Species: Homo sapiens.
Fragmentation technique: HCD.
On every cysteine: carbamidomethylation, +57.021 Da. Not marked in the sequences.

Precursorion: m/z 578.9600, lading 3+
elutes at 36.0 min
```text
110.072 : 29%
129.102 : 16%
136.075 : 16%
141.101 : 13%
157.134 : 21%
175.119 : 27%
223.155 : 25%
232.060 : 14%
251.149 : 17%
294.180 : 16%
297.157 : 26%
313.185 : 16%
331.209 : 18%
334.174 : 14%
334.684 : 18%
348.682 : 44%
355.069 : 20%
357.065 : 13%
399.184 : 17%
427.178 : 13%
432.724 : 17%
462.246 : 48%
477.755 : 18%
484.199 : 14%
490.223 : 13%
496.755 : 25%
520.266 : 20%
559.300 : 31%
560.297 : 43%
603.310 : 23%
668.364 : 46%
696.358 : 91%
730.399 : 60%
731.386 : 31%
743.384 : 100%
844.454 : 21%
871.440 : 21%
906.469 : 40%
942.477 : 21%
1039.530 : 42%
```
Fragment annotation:
- 743.384: y6
- 696.358: b6
- 462.246: b4
- 668.364: a6
- 348.682: b6++
- 1039.530: y9
- 559.300: b5
- 110.072: Imm-H
- 175.119: y1
- 297.157: internal-PAQ
- 496.755: b9++
- 942.477: y8
- 871.440: y7
- 520.266: y9++
- 331.209: y3
- 432.724: b8++
ID: RFSAPHPAQPWEGVR - 0.90
Modifications: none
Formula: C79H115N25O20
Calculated monoisotopic mass: 1733.8750 Da
Precursor error: -9.7 ppm
Cleavages seen: 8 of 14
Organism: Homo sapiens
Neutral mass: 1733.858 Da